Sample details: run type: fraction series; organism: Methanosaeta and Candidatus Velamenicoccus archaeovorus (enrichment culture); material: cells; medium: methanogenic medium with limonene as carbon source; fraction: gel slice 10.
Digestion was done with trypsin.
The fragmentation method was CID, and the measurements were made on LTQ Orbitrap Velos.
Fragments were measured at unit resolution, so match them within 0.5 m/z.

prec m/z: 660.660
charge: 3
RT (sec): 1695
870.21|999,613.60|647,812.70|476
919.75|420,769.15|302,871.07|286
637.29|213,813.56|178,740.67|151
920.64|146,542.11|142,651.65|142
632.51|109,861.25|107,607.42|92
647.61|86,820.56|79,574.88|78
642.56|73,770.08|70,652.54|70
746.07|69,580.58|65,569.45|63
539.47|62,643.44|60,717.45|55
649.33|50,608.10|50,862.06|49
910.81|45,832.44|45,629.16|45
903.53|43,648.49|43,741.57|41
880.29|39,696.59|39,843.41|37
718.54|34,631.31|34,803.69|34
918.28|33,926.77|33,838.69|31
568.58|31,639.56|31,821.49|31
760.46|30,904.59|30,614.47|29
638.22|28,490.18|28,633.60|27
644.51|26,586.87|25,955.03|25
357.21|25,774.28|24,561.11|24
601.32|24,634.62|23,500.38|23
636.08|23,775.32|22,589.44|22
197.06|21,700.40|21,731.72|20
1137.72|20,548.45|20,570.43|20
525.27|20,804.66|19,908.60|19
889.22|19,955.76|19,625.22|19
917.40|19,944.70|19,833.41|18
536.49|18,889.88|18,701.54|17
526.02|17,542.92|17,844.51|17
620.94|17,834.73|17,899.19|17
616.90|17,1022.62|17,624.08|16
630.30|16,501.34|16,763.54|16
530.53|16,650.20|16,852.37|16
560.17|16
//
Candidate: AAVDSGWRPHADQVGQTGK
Estimated confidence: 99%
Close rivals: nothing close
Mods: none | Calculated mass: 1978.9609 Da | Matched intensity: 59% | Backbone bonds with an ion: 13 of 18
Fragment annotation: 357.21 -> b4, 490.18 -> y5, 542.11 -> y15+++, 569.45 -> y11++, 589.44 -> y6, 607.42 -> y17-H2O+++, 613.60 -> y17+++, 632.51 -> b12++, 637.29 -> y18+++, 647.61 -> y12++, 717.45 -> y7, 718.54 -> y7 13C, 740.67 -> y13++, 769.15 -> y14++, 812.70 -> y15++, 832.44 -> y8, 833.41 -> y8 13C, 843.41 -> b8, 844.51 -> b8 13C, 861.25 -> y16-H2O++ or y16-NH3++, 870.21 -> y16++, 903.53 -> y9, 904.59 -> y9 13C, 919.75 -> y17++, 955.03 -> y18++